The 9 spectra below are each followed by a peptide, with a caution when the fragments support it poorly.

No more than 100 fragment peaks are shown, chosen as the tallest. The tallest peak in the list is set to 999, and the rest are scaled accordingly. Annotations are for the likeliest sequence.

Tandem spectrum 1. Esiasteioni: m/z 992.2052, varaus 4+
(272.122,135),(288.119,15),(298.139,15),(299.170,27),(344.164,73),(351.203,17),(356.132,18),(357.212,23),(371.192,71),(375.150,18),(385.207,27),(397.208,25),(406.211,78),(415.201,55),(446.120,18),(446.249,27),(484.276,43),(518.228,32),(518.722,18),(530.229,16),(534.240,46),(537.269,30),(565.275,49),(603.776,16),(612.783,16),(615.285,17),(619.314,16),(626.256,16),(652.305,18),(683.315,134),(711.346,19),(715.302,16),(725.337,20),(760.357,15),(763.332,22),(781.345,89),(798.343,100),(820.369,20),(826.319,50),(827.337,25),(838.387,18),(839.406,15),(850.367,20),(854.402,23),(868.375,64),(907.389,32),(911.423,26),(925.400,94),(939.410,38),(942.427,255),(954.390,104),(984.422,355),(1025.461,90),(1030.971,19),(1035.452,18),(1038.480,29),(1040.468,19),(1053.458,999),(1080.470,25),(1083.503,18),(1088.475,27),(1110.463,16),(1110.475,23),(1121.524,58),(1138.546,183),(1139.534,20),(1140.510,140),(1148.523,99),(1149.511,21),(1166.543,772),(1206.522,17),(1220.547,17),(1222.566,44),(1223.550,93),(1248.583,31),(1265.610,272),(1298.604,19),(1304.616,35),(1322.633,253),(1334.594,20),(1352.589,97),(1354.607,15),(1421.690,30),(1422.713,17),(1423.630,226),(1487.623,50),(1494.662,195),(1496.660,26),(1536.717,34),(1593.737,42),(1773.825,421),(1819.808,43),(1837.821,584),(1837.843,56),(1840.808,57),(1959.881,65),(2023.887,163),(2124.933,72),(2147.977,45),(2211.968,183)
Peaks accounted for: none
Match: not identified
Measured neutral mass: 3964.792 Da

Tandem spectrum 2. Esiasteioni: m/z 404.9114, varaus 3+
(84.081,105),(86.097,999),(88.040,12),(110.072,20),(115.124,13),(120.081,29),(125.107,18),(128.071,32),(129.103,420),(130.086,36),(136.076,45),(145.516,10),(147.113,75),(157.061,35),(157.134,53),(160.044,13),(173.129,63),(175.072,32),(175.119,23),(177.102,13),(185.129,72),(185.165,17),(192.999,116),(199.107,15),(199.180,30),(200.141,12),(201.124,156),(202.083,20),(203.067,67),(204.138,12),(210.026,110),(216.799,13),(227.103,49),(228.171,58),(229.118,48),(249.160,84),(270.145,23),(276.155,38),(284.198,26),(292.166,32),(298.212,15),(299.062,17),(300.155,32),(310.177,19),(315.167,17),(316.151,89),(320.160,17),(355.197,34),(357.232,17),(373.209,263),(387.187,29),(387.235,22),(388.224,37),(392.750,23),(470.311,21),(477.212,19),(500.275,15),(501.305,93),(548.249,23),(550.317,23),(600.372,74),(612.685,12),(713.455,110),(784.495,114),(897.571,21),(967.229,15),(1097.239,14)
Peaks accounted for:
- y1 +K, 147.11
- y2 +E, 276.16
- y3 +P, 373.21
- y4 +K, 501.31
- y5 +V, 600.37
- y6 +L, 713.46
- y6++, 357.23
- y7 +A, 784.50
- y7++, 392.75
- y8 +L, 897.57
- y10++ +SN[+0.9840], 550.32
- b2 +LS, 201.12
- b3 +N[+0.9840], 316.15
- b5 +LA, 500.28
- y1-H2O, 129.10
- y1-NH3, 130.09
- y3-H2O, 355.20
- a2, 173.13
- LA-CO internal, 157.13
- SN[+0.9840]-CO internal, 175.07
- LA internal, 185.13
- PE-CO internal, 199.11
- SN[+0.9840] internal, 203.07
- PE internal, 227.10
- VK internal, 228.17
- N[+0.9840]L internal, 229.12
- ALV internal, 284.20
- LAL internal, 298.21
- N[+0.9840]LA internal, 300.16
- SN[+0.9840]LA internal, 387.19
- K-NH3 immonium, 84.08
- L/I immonium, 86.10
Match: LSN[+0.9840]LALVKPEK
Confidence: almost certain
Modified residues: deamidation on N3
Calculated mass: 1211.7125 Da
Measured neutral mass: 1211.712 Da
Order not fixed by the main ion series: none

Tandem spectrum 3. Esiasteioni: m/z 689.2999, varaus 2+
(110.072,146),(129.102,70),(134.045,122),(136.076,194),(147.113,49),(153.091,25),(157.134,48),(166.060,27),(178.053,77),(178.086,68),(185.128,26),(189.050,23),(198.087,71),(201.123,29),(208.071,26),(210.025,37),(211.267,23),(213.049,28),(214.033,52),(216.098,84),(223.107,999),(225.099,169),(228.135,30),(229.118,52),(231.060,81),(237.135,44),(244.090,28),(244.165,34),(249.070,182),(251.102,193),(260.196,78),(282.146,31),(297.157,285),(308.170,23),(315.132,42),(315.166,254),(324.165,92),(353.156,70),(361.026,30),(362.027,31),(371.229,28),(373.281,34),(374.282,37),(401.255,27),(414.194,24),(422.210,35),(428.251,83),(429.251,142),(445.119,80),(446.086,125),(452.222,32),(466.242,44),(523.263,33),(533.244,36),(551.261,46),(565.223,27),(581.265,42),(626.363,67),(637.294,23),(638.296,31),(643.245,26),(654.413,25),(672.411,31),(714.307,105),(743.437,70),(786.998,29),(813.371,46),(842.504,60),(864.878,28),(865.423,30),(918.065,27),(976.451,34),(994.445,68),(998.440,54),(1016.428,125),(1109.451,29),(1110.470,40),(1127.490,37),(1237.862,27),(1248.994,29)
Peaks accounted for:
- y1 +D, 134.05
- y2 +D, 249.07
- y7, 714.31
- y8 +V, 813.37
- y10 +NA, 998.44
- y11 +E, 1127.49
- b2 +SY, 251.10
- b5 +ENA, 565.22
- b10, 1016.43
- y2-H2O, 231.06
- y11-NH3, 1110.47
- a2, 223.11
- SGA-H2O internal, 198.09
- SGA internal, 216.10
- AVH internal, 308.17
- VHS internal, 324.17
- HSGA internal, 353.16
- ENAV internal, 414.19
- NAVH internal, 422.21
- H immonium, 110.07
- Y immonium, 136.08
Match: SYENAVHSGALDD
Confidence: almost certain
Modified residues: none
Calculated mass: 1376.5844 Da
Measured neutral mass: 1376.585 Da
Order not fixed by the main ion series: S1-Y2, N4-A5, H7-A10

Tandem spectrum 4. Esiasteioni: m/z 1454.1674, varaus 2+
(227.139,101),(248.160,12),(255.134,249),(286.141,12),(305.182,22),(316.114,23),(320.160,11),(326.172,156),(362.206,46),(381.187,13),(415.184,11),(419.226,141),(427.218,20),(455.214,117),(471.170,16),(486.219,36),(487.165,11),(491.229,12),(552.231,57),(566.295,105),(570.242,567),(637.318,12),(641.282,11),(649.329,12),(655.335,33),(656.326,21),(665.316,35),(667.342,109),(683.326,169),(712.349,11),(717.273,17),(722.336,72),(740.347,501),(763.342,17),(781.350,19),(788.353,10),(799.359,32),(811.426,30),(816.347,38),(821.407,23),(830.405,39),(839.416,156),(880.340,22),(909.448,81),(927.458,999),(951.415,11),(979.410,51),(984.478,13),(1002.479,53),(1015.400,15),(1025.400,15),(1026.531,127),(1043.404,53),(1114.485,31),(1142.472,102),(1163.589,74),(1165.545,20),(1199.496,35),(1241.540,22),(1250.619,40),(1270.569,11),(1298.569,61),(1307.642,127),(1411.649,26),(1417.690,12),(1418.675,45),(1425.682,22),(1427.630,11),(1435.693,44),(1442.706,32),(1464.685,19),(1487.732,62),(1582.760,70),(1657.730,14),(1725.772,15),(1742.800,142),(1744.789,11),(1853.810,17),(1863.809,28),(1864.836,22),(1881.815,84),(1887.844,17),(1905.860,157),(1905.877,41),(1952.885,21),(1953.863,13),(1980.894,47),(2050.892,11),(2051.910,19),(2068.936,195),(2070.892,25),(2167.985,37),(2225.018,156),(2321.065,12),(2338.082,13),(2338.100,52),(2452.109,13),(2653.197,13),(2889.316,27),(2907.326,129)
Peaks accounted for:
- y2 +TK, 248.16
- y3 +G, 305.18
- y4 +G, 362.21
- y5 +G, 419.23
- y6 +F, 566.30
- y7 +T, 667.34
- y8 +Y, 830.41
- y9 +P, 927.46
- y10 +V, 1026.53
- y11 +H, 1163.59
- y12 +S, 1250.62
- y13 +G, 1307.64
- y14 +Q, 1435.69
- y15 +F, 1582.76
- y16 +C[+57.0215], 1742.80
- y17 +Y, 1905.86
- y18 +Y, 2068.94
- y19 +V, 2167.99
- y20 +G, 2225.02
- y21 +L, 2338.10
- y24 +AED, 2653.20
- b2 +[+26.0157]-VE, 255.13
- b3 +A, 326.17
- b4 +E, 455.21
- b5 +D, 570.24
- b6 +L, 683.33
- b7 +G, 740.35
- b8 +V, 839.42
- b9 +Y, 1002.48
- b10 +Y, 1165.55
- b14, 1657.73
- b16 +SH, 1881.82
- b17 +V, 1980.89
- y7-H2O, 649.33
- y9-H2O, 909.45
- y14-H2O, 1417.69
- y14-NH3, 1418.68
- y16-NH3, 1725.77
- y17-H2O, 1887.84
- y18-NH3, 2051.91
- y21-NH3, 2321.07
- b5-H2O, 552.23
- b6-H2O, 665.32
- b7-H2O, 722.34
- b8-H2O, 821.41
- b9-H2O, 984.48
- b16-H2O, 1863.81
- a2, 227.14
- a4, 427.22
- a6, 655.34
- a7, 712.35
- a8, 811.43
- a16, 1853.81
- a17, 1952.89
- prec, 2907.33
- DLG internal, 286.14
- AED internal, 316.11
- GVY internal, 320.16
- GSHV internal, 381.19
- EDLG internal, 415.18
- YC[+57.0215]F internal, 471.17
- YYC[+57.0215] internal, 487.17
Match: [+26.0157]-VEAEDLGVYYC[+57.0215]FQGSHVPYTFGGGTK
Confidence: highly likely
Modified residues: an acetaldehyde adduct on the N-terminus and carbamidomethylation on C11
Calculated mass: 2906.3221 Da
Measured neutral mass: 2906.320 Da
Order not fixed by the main ion series: V1-E2, T25-K26

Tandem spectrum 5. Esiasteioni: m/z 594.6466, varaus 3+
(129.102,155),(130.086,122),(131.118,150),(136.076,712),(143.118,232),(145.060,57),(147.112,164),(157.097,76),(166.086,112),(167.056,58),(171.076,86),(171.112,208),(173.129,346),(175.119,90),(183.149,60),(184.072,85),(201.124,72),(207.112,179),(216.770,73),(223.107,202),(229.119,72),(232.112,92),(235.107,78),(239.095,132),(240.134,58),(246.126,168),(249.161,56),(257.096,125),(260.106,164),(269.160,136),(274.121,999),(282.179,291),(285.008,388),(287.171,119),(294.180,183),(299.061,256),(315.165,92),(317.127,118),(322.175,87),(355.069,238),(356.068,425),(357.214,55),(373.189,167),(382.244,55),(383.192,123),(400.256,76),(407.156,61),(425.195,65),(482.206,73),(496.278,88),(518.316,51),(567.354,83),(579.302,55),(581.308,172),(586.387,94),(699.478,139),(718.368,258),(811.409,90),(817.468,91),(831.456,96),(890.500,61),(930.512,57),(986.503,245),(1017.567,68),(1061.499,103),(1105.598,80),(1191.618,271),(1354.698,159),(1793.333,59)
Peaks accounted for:
- y1 +K, 147.11
- y2 +F, 294.18
- y5 +GMV, 581.31
- y6 +H, 718.37
- y7 +L, 831.46
- y8 +V, 930.51
- y11 +SSS, 1191.62
- b2 +LG, 171.11
- b4 +SG, 315.17
- y1-H2O, 129.10
- y1-NH3, 130.09
- b3-H2O, 240.13
- a2, 143.12
- a4, 287.17
- HGMV internal, 425.20
- Y immonium, 136.08
Match: LGSGIYSSSVLHGMVFK
Confidence: almost certain
Modified residues: none
Calculated mass: 1780.9182 Da
Measured neutral mass: 1780.918 Da
Order not fixed by the main ion series: L1-G2, S3-G4, I5-Y6, G13-V15

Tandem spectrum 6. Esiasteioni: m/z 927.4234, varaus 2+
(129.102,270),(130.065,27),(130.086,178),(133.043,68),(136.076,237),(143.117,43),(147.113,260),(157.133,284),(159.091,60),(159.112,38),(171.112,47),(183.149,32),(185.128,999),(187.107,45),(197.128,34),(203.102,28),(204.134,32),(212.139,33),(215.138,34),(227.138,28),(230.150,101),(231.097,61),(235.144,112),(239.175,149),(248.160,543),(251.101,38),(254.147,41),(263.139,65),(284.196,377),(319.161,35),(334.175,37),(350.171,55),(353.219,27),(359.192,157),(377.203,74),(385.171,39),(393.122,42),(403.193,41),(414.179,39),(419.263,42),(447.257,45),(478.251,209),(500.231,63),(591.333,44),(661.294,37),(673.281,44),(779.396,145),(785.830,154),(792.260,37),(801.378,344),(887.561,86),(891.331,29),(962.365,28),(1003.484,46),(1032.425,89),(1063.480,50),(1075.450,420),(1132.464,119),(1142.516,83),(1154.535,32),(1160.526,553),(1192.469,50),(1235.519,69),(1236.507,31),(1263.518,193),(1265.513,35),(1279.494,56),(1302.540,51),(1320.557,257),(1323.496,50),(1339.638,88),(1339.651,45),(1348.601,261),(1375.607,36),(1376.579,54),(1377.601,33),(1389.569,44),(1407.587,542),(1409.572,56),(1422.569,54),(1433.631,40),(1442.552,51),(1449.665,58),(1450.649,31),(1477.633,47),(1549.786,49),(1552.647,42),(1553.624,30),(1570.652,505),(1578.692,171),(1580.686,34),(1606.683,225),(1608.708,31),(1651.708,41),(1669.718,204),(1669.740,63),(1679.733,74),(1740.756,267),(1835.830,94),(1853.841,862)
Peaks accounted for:
- y1 +K, 147.11
- y2 +T, 248.16
- y3 +E, 377.20
- y4 +T, 478.25
- y5 +I, 591.33
- y7 +GM, 779.40
- y9 +FD[+21.9819], 1063.48
- y10 +P, 1160.53
- y11 +C[+57.0215], 1320.56
- y12 +S, 1407.59
- y13 +Y, 1570.65
- y13++, 785.83
- y14 +V, 1669.72
- y15 +A, 1740.76
- b2 +IA, 185.13
- b3 +V, 284.20
- b4 +Y, 447.26
- b9, 1075.45
- b10 +G, 1132.46
- b11 +M, 1263.52
- b13 +IT, 1477.63
- b14 +E, 1606.68
- y1-H2O, 129.10
- y1-NH3, 130.09
- y2-H2O, 230.15
- y3-H2O, 359.19
- y10-H2O, 1142.52
- y11-H2O, 1302.54
- y12-H2O, 1389.57
- y13-H2O, 1552.65
- y13-NH3, 1553.62
- y14-H2O, 1651.71
- a2, 157.13
- a4, 419.26
- a11, 1235.52
- a14, 1578.69
- prec, 1853.84
- AV-CO internal, 143.12
- AV internal, 171.11
- IT-H2O internal, 197.13
- TE-CO internal, 203.10
- IT internal, 215.14
- TE internal, 231.10
- VY-CO internal, 235.14
- YS internal, 251.10
- VY internal, 263.14
- AVY internal, 334.18
- VYS internal, 350.17
- C(cam) immonium, 133.04
- Y immonium, 136.08
Match: IAVYSC[+57.0215]PFDGMITETK with a sodium ion in place of a proton (+21.982 Da); the site is not settled
Confidence: highly likely
Measured neutral mass: 1852.832 Da

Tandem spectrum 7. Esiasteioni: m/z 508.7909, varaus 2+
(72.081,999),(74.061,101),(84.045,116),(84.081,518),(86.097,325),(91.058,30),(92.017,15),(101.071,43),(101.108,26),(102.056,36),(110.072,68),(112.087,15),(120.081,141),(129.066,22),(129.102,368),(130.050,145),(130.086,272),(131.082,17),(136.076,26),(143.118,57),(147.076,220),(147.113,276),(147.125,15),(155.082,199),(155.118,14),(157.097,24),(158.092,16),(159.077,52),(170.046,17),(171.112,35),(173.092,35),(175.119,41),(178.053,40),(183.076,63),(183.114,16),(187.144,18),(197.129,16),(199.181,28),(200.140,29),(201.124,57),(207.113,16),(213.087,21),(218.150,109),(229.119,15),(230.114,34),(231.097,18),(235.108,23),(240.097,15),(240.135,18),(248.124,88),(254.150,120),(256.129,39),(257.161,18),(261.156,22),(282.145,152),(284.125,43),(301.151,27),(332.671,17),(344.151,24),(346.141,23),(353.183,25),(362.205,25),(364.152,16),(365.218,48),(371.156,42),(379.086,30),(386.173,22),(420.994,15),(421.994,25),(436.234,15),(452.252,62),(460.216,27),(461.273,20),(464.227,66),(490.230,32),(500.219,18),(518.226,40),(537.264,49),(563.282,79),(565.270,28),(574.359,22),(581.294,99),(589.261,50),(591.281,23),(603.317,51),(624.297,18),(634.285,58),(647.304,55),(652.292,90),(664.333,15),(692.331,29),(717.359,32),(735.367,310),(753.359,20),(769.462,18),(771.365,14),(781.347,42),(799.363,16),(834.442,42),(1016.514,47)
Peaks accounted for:
- y1 +K, 147.11
- y3 +GG, 261.16
- y4 +T, 362.21
- y5 +V, 461.27
- y6 +I, 574.36
- b2 +TG, 159.08
- b3 +A, 230.11
- y1-H2O, 129.10
- y1-NH3, 130.09
- y8-H2O, 769.46
- a1, 74.06
- a2, 131.08
- V immonium, 72.08
- K-NH3 immonium, 84.08
- L/I immonium, 86.10
- K immonium, 101.11
Match: TGANVIVTGGK
Confidence: highly likely
Modified residues: none
Calculated mass: 1015.5662 Da
Measured neutral mass: 1015.567 Da
Order not fixed by the main ion series: T1-G2, N4-V5

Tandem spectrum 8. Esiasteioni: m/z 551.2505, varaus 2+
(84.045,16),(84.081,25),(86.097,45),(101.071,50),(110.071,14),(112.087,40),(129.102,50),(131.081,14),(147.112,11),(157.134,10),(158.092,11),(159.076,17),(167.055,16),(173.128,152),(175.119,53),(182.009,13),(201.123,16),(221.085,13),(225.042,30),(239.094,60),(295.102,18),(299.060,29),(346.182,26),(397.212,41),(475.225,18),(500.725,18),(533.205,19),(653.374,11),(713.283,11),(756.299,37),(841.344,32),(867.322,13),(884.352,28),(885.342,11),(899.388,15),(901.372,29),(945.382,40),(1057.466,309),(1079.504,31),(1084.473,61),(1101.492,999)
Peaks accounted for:
- y1 +R, 175.12
- y3 +NG, 346.18
- y4 +E, 475.23
- y7 +QFE[+21.9819], 901.37
- y8++ +V, 500.73
- b2 +TV, 201.12
- y1-NH3, 158.09
- y7-NH3, 884.35
- a2, 173.13
- prec, 1101.49
- E-H2O immonium, 84.05
- Q immonium, 101.07
- R-NH3 immonium, 112.09
Match: TVQFEENGR with a sodium ion in place of a proton (+21.982 Da); the site is not settled
Confidence: more likely than not
Measured neutral mass: 1100.486 Da

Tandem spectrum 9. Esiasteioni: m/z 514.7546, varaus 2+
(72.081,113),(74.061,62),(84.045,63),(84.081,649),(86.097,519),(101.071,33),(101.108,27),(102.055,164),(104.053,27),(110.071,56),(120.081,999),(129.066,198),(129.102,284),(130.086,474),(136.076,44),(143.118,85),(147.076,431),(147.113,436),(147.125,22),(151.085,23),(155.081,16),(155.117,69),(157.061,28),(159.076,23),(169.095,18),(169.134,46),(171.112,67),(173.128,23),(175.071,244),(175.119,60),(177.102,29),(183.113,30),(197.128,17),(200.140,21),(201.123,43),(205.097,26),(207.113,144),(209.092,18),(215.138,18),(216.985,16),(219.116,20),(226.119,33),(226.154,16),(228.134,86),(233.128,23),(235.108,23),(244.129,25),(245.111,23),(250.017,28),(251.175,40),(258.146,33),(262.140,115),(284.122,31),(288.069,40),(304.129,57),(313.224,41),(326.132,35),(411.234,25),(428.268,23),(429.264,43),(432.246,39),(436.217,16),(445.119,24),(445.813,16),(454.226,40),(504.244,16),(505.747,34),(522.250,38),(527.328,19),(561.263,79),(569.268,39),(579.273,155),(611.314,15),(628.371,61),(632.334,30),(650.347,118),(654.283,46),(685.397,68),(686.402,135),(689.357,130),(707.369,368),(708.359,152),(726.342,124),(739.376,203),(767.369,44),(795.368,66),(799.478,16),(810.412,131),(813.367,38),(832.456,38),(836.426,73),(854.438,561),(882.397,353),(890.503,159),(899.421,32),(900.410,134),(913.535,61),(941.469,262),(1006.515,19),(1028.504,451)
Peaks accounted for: none
Match: no peptide assigned
Measured neutral mass: 1027.495 Da

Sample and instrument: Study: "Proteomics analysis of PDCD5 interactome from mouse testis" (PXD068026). The sample was obtained from Mus musculus. PDCD5 immunoprecipitation from testis; SDS-PAGE, in-gel reduction, alkylation and trypsin digestion; C18 StageTip cleanup; nano-LC on 25 cm C18 column, 30 min gradient; Q Exactive Plus, HCD, data-dependent acquisition. Digestion enzyme: trypsin. Instrument | Q Exactive Plus. Processing: isotope clusters collapsed and converted to charge 1; other peaks left as measured.